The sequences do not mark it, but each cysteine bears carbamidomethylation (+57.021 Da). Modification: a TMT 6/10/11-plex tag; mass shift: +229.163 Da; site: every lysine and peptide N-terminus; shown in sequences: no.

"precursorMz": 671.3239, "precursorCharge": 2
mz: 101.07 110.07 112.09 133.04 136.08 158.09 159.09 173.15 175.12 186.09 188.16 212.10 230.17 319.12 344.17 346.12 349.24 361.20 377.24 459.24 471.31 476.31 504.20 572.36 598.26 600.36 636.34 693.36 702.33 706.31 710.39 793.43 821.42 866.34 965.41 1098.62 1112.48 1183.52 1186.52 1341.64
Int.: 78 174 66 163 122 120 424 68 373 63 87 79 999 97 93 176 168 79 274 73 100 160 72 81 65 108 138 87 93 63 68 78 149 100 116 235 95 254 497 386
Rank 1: FVCGQCWR
Assignment confidence: confident
Formula: C56[13C]4H89N16[15N]O14S2
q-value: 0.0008
Taxon: Homo sapiens
Labelled peaks: 175.12 y1, 361.20 y2, 706.31 y5, 866.34 y6, 965.41 y7, 377.24 b1, 476.31 b2, 636.34 b3, 693.36 b4, 821.42 b5, 158.09 y1-NH3, 344.17 y2-NH3, 504.20 y3-NH3, 349.24 a1, 793.43 a5, 1341.64 precursor, 346.12 CGQ internal, 101.07 imm. Q, 112.09 imm. R-NH3, 133.04 imm. C(cam), 159.09 imm. W, 230.17 cleaved tag

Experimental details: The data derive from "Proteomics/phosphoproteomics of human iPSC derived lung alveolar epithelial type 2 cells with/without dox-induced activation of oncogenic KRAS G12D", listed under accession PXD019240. Source species: Homo sapiens. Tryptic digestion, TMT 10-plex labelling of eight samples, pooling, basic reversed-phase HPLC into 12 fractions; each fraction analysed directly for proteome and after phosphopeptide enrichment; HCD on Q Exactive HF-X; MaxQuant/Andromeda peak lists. The sample: strain: iPSC line with NKX2-1 GFP and SFTPC tdTomato reporters; material: iPSC-derived alveolar epithelial type 2 cells; genotype: doxycycline-inducible KRAS G12D in AAVS1; extract: whole proteome; tmt mix: doxycycline vs vehicle. The proteins had been digested by trypsin. Run on Q Exactive HF-X. Charge deconvolution was applied to those fragments whose charge was readable.